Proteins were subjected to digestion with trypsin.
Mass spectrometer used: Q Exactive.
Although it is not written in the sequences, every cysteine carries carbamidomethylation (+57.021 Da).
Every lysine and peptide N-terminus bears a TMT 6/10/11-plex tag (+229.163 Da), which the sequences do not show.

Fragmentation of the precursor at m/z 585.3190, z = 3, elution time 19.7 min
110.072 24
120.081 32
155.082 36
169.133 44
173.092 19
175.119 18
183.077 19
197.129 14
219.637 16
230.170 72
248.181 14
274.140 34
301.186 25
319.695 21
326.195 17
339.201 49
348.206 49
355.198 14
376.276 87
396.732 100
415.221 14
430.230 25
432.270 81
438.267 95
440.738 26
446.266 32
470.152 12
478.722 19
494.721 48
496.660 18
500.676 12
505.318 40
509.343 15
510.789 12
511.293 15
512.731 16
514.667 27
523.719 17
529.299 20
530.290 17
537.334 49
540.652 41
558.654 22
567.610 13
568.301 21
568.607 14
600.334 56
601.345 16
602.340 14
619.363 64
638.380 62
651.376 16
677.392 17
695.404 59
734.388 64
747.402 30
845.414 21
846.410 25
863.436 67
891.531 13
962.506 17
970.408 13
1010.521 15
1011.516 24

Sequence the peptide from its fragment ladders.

The 3+ precursor at m/z 585.3190 corresponds to a neutral mass of 1752.935 Da.

y series | from C-terminus | start H2O + H+ (19.018):
y1 376.276: +357.258 = K(+229.16)
y2 505.318: +129.042 = E
y3 619.363: +114.045 = N
y4 734.388: +115.025 = D
y5 863.436: +129.048 = E
y6 962.506: +99.070 = V
Gap from the last y ion to MH+: 791.44 = a gap (residues unknown)

The b ions, taken from the N-terminus, build up from a proton (1.007):
b2 438.267: +437.260 = perhaps A + H, after taking off the terminal +229.16 (order unknown)
b3 537.334: +99.067 = V
b4 638.380: +101.046 = T
b5 695.404: +57.024 = G
b7 891.531: +196.127 = perhaps P + V (order unknown)

Across the two ladders, b 695.404 to the complement of y 962.506: 97.04 = P

These singly charged ions give only part of the sequence: <gap 437.260>VTGPVEDNEK.

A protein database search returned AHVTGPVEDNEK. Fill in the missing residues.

437.260: [TMT6plex]-AH, 437.259 by calculation
The peptide's calculated mass is 1752.941 Da.

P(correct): 99%
Marked peaks: 110.072: imm. H; 155.082: int. GP; 169.133: int. PV-CO; 197.129: int. PV; 219.637: b2++; 230.170: intact tag; 319.695: b4++; 339.201: b5-H2O++; 348.206: b5++; 355.198: int. VTGP; 376.276: y1; 396.732: b6++; 438.267: b2; 446.266: b7++; 505.318: y2; 509.343: a3; 510.789: b8++; 511.293: b8++ isotope; 537.334: b3; 568.301: b9++; 602.340: y3-NH3; 619.363: y3; 638.380: b4; 677.392: b5-H2O; 695.404: b5; 734.388: y4; 845.414: y5-H2O; 846.410: y5-NH3; 863.436: y5; 891.531: b7; 962.506: y6